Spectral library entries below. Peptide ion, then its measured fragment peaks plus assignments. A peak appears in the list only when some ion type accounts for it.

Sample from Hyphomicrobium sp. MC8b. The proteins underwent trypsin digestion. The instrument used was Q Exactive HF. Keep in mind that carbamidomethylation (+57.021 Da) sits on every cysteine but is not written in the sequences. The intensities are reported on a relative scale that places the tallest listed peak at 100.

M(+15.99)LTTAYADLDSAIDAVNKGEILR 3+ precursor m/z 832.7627
175.119	64	y1
197.129	64	b2-CH4SO
201.124	65	internal-DL-CO
207.112	25	internal-AY-CO
229.118	52	internal-DL
233.132	100	a2
235.107	17	internal-AY
261.126	73	b2
298.176	18	b3-CH4SO
300.156	16	internal-ADL
350.134	27	internal-YAD
362.174	22	b3
401.285	10	y3
415.183	8	internal-ADLD
587.352	33	y5
715.445	15	y6
829.493	56	y7
900.484	9	y17 2+
928.556	39	y8
999.594	66	y9
1114.621	91	y10
1227.706	60	y11
1298.731	31	y12
1385.771	46	y13
1500.813	47	y14
1728.895	24	y16
Reliability: 99%

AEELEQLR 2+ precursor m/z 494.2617
84.045	17	Imm-E-H2O
86.097	64	Imm-L/I
101.071	10	Imm-Q
102.055	48	Imm-E
112.087	5	Imm-R-NH3
158.093	29	y1-NH3
173.092	100	a2
175.119	75	y1
201.087	60	b2
215.139	6	internal-EL-CO
225.123	5	internal-EL-H2O
240.099	10	internal-EQ-H2O
243.135	5	internal-EL
258.107	6	internal-EQ
271.176	24	y2-NH3
288.202	19	y2
371.192	9	internal-LEQ
399.237	5	y3-NH3
416.262	19	y3
527.295	5	y4-H2O
528.280	3	y4-NH3
545.304	35	y4
658.388	71	y5
769.417	9	y6-H2O
787.433	32	y6
Reliability: 90%

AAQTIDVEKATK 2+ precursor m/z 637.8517
101.071	95	Imm-Q
115.087	63	a2
129.102	100	y1-H2O
130.086	20	y1-NH3
143.081	20	b2
147.112	21	y1
319.199	14	y3
354.175	17	b4-H2O
447.294	19	y4
675.405	15	y6
790.432	53	y7
903.524	14	y8
1004.560	22	y9
Reliability: 99%